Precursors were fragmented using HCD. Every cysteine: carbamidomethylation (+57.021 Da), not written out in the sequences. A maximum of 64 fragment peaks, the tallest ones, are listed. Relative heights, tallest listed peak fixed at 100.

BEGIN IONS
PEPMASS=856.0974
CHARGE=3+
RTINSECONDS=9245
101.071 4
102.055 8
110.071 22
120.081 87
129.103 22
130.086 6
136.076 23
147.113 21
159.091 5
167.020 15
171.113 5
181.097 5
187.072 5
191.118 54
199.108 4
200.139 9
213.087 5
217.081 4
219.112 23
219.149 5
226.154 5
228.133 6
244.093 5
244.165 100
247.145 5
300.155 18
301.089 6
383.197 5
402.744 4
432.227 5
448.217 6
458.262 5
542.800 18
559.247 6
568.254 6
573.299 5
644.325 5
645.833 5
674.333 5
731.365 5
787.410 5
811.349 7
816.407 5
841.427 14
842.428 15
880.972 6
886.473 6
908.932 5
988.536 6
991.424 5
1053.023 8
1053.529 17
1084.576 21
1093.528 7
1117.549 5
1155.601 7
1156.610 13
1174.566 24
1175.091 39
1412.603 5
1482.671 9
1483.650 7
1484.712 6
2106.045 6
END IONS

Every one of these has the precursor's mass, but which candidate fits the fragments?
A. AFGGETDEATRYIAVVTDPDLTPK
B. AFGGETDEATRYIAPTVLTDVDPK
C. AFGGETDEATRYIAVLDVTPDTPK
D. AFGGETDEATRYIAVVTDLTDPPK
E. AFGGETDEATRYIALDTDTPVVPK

B
For the b and y ions, the match counts are 10 for A, 15 for B, 10 for C, 11 for D and 10 for E.

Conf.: confident
Assignments:
102.055 immonium E
120.081 immonium F
129.103 y1-H2O
130.086 y1-NH3
136.076 immonium Y
147.113 y1
171.113 int PT-CO
181.097 int PT-H2O
187.072 int GE
191.118 a2
199.108 int PT
213.087 int DP
217.081 int TD
219.112 b2
226.154 y2-H2O
244.093 int GGE
244.165 y2
458.262 y4
542.800 y10++
559.247 b11-H2O++
568.254 b11++
573.299 y5
674.333 y6
787.410 y7
886.473 y8
1053.023 y19++
1053.529 y19++ 13C
1084.576 y10
1117.549 y20++
1174.566 y22++
1482.671 b14